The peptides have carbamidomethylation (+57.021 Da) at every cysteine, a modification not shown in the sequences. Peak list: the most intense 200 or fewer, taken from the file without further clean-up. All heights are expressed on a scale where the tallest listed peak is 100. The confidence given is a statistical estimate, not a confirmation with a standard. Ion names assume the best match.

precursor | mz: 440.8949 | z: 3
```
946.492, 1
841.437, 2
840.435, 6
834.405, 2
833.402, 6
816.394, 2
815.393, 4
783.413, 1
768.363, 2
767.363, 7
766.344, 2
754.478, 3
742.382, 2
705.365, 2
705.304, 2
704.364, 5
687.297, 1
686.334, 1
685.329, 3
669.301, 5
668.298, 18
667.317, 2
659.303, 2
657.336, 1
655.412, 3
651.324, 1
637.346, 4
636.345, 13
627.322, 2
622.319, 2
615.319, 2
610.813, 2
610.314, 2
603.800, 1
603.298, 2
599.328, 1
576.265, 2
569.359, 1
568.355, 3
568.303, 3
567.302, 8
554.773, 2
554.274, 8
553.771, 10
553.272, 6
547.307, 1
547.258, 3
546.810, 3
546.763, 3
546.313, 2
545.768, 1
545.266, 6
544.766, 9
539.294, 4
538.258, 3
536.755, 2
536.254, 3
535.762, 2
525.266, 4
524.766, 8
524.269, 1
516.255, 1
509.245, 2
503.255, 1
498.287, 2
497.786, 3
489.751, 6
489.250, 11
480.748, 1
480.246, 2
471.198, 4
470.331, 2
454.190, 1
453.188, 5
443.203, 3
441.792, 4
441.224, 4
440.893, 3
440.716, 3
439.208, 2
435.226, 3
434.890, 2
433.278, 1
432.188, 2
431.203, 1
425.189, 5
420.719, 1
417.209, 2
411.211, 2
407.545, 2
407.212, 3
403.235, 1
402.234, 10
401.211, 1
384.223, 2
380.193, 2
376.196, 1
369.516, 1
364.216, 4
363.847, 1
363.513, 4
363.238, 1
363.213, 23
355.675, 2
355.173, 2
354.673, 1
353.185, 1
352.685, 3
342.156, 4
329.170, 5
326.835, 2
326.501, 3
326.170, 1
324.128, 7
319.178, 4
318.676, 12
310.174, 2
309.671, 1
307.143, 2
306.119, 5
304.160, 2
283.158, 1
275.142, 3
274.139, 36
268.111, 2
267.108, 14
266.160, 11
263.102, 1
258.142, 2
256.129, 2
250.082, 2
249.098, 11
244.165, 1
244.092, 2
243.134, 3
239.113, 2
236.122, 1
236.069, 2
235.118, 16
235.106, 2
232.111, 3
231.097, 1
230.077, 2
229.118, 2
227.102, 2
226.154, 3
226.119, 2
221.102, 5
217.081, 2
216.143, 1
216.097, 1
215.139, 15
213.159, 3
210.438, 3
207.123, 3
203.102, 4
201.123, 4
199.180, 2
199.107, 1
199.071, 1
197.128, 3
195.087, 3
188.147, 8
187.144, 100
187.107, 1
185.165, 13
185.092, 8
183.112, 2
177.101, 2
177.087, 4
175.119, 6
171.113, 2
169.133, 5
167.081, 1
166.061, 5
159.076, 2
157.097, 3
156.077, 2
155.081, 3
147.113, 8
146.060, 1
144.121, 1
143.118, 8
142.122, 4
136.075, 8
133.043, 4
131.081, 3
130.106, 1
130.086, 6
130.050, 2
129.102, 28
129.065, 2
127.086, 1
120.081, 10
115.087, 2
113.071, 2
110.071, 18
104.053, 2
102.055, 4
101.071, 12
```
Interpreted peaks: {"177.087": "y2", "274.139": "y3", "402.234": "y4", "539.294": "y5", "636.345": "y6", "318.676": "y6 2+", "783.413": "y7", "840.435": "y8", "420.719": "y8 2+", "489.250": "y9 2+", "326.501": "y9 3+", "553.771": "y10 2+", "369.516": "y10 3+", "610.314": "y11 2+", "407.212": "y11 3+", "215.139": "b2", "538.258": "b5", "685.329": "b6", "524.269": "b9 2+", "159.076": "y2-H2O", "256.129": "y3-H2O", "384.223": "y4-H2O", "309.671": "y6-H2O 2+", "480.246": "y9-H2O 2+", "544.766": "y10-H2O 2+", "197.128": "b2-H2O", "326.170": "b3-H2O", "667.317": "b6-H2O", "187.144": "a2", "657.336": "a6", "434.890": "precursor-H2O 3+", "440.893": "precursor 3+", "157.097": "internal PS-CO", "167.081": "internal PS-H2O", "185.092": "internal PS", "195.087": "internal HG", "207.123": "internal PH-CO", "226.154": "internal KP", "235.118": "internal PH", "239.113": "internal EH-CO", "243.134": "internal IE", "249.098": "internal EH-H2O", "266.160": "internal HK", "267.108": "internal EH", "306.119": "internal EHG-H2O", "324.128": "internal EHG", "342.156": "internal HGF", "363.213": "internal PHK", "380.193": "internal IEH", "439.208": "internal HGFP", "471.198": "internal EHGF", "102.055": "immonium E", "110.071": "immonium H", "120.081": "immonium F", "188.147": "a2 iso1", "216.143": "b2 iso1", "236.122": "internal PH iso1", "268.111": "internal EH iso1", "275.142": "y3 iso1", "319.178": "y6 2+ iso1", "326.835": "y9 3+ iso1", "403.235": "y4 iso1", "407.545": "y11 3+ iso1", "435.226": "precursor-H2O 3+ iso1", "441.224": "precursor 3+ iso1", "480.748": "y9-H2O 2+ iso1", "489.751": "y9 2+ iso1", "545.266": "y10-H2O 2+ iso1", "545.768": "y10-H2O 2+ iso2", "554.274": "y10 2+ iso1", "554.773": "y10 2+ iso2", "610.813": "y11 2+ iso1", "637.346": "y6 iso1", "686.334": "b6 iso1", "841.437": "y8 iso1"}
What it could be:
1. TIEHGFPHKPSA (99%)
Matched intensity: 56%
Bonds covered: 10 of 11
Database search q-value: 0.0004
From protein: Lethal(2) giant larvae protein homolog 1-like isoform X1 (LOC116296285, A0A6P8I5D4)
Precursor neutral mass: 1319.663 Da
Order not fixed by the main ion series: S11-A12

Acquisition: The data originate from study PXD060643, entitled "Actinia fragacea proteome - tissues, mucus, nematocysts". Sample: Actinia fragacea. Recorded for this sample: extract: SDT buffer protein extract, trypsin digest. Digestion of the proteins employed trypsin. The instrument used was Q Exactive HF.